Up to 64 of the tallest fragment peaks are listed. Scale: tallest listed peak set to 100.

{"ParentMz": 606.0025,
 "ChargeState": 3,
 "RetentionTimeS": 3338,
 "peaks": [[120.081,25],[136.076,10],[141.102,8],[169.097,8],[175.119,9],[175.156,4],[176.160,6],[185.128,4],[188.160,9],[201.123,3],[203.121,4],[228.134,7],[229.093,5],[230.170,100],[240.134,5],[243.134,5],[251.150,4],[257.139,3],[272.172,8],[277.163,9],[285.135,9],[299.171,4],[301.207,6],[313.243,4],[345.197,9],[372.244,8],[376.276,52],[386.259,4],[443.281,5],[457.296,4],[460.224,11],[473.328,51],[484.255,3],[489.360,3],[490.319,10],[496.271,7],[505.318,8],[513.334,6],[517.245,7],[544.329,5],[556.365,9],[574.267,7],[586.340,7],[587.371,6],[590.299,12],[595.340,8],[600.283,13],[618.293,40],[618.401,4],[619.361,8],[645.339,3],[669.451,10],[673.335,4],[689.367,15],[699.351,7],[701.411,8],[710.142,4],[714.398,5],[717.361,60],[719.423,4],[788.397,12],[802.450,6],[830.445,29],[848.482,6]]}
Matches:
- [TMT6plex]-HEVILADIASHEPR (45%)
Neutral mass: 1814.986 Da
Peaks accounted for: y1 at 175.119, y2 at 272.172, b2 at 496.271, b3 at 595.340, tag ion at 230.170

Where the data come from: Sample from Mus musculus. Conditions of this sample: material: liver. Enzymatic digestion was performed using trypsin. Data acquired on Q Exactive HF.